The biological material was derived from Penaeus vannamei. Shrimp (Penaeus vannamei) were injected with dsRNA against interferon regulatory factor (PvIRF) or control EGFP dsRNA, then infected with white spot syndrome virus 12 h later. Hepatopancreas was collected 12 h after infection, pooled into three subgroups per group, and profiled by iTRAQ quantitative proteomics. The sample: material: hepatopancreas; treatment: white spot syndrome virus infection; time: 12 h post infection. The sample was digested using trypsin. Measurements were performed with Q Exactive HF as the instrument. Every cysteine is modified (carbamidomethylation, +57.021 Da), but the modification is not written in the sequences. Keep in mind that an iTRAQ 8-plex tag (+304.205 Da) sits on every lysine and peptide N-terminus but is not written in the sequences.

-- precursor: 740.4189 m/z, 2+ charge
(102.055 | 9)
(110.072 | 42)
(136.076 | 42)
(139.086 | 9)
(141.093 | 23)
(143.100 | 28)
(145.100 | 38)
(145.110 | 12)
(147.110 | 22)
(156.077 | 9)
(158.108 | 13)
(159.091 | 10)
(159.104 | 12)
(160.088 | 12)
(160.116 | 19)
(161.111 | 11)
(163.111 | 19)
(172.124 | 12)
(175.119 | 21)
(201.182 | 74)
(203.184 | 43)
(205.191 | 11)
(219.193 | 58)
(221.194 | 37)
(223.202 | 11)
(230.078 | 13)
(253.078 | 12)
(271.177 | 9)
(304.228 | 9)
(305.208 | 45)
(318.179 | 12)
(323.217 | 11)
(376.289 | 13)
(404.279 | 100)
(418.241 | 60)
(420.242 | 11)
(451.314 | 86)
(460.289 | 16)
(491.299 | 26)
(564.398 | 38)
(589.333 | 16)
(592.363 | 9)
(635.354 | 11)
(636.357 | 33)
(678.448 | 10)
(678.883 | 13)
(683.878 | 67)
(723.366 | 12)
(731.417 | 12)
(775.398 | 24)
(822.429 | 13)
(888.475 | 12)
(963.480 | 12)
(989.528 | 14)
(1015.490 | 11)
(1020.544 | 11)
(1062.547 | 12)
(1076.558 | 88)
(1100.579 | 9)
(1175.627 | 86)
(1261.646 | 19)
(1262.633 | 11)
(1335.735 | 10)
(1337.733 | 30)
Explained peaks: immonium E 102.055, y2-NH3+ 271.177, a1+ 376.289, b1+ 404.279, y4+ 460.289, y5+ 589.333, b3+ 592.363, precursor-H2O++ 731.417, y7+ 775.398, y8+ 888.475, y9+ 989.528, b7+ 1020.544, y10+ 1076.558
Peptide call: VSTLGEEATRL
Assignment confidence: 99%
Runners-up: none in contention
PTMs: only the fixed ones | Monoisotopic mass: 1478.8247 Da | Precursor mass error: -1.0 ppm | Matched intensity: 21% | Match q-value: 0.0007 | Protein: Spectrin alpha chain (C7M84_018870, A0A3R7LUE4) | Residues: 315-325 | Taxon: Penaeus vannamei | Termini: one end was not made by the enzyme